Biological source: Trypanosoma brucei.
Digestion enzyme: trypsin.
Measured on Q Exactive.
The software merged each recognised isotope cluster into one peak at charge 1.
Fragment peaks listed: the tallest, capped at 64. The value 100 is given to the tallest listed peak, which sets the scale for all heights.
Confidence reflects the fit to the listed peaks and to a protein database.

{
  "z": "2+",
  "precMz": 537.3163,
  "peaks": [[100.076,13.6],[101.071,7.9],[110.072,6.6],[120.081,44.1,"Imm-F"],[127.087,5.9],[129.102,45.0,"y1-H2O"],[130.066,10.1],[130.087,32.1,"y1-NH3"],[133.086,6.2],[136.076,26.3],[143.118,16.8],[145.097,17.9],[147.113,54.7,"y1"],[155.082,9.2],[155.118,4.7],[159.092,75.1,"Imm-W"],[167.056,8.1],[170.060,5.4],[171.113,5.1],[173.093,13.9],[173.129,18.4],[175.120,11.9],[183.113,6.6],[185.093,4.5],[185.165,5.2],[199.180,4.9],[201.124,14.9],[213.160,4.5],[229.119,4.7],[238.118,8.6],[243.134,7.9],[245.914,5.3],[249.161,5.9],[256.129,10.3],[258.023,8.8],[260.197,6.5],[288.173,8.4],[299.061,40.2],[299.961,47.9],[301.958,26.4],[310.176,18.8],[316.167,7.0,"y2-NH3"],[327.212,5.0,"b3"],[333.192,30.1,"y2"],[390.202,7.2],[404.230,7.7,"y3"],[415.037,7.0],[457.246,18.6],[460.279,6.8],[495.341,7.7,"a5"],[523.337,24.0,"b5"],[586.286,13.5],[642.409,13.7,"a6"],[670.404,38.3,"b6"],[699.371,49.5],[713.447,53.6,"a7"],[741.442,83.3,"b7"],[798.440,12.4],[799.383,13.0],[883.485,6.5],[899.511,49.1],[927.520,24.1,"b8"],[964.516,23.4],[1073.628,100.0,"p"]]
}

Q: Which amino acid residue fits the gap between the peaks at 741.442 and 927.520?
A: That is a gap of 186.078, so it matches tryptophan (W) (residue mass 186.079).

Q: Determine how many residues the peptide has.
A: Its length is 9 residues.

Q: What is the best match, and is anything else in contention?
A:
* RGIPVFAWK (near certain)